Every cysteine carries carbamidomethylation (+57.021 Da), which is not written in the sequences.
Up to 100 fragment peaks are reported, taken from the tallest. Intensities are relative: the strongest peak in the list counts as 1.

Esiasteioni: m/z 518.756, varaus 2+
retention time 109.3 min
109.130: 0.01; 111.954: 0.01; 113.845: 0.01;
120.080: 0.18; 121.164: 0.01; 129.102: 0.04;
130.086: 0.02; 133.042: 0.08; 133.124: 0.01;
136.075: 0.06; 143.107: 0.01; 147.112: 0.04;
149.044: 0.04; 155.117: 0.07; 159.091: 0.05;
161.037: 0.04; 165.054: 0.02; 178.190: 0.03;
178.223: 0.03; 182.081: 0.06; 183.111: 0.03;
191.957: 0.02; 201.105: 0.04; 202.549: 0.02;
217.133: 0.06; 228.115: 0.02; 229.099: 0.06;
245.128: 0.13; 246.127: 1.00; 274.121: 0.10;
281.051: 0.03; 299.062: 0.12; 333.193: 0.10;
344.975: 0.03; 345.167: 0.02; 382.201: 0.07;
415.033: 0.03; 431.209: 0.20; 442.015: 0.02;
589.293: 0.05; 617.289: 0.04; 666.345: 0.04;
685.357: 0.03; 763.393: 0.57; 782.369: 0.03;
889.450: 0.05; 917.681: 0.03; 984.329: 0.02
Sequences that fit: {"CIPFWWK": "probable"}
Mods: only the fixed ones; Calculated monoisotopic mass: 1035.5000 Da; Intensity explained: 71%; Bonds covered: 4 of 6
Fragment matches: 147.112 = y1 +K, 333.193 = y2 +W, 666.345 = y4 +FW, 763.393 = y5 +P, 382.201 = y5 2+, 274.121 = b2 +CI, 129.102 = y1-H2O, 130.086 = y1-NH3, 133.042 = a1, 246.127 = a2, 217.133 = PF-CO internal, 245.128 = PF internal, 431.209 = PFW internal, 617.289 = PFWW internal, 120.080 = immonium F, 159.091 = immonium W

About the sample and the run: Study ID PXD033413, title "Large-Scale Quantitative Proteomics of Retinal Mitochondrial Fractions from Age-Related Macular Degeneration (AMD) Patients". The sample derives from Homo sapiens. Conditions of this sample: material: retinal pigment epithelium, organelle-enriched fraction; clinical group: no AMD (Minnesota Grading System stage 1). Proteolytic enzyme: trypsin. Instrument of acquisition: Orbitrap Fusion Lumos.